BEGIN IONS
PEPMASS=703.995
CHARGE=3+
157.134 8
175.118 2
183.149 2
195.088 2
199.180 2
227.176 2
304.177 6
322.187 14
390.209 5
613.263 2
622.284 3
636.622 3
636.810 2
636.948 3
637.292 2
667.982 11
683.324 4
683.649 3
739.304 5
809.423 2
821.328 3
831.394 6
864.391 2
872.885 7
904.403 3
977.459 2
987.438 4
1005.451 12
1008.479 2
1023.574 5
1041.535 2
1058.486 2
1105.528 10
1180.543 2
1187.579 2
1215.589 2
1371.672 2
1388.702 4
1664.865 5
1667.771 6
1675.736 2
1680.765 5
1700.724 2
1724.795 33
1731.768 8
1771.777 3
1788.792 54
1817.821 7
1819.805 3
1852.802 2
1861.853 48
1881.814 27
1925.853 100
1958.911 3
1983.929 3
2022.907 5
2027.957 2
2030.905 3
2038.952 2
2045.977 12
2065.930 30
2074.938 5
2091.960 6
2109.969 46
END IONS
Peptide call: no peptide assigned
Neutral mass: 2108.963 Da

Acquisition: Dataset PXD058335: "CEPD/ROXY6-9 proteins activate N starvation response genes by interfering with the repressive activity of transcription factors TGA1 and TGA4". In terms of species, the sample is from Arabidopsis thaliana. The sample: strain: Col-0; material: root; treatment: biotin 150 µM, 1 h; extract: streptavidin pull-down of biotinylated proteins. The proteins were cleaved with trypsin. Source instrument: Q Exactive HF. The peak lists were processed by MaxQuant, which moves fragments of known charge to their 1+ m/z.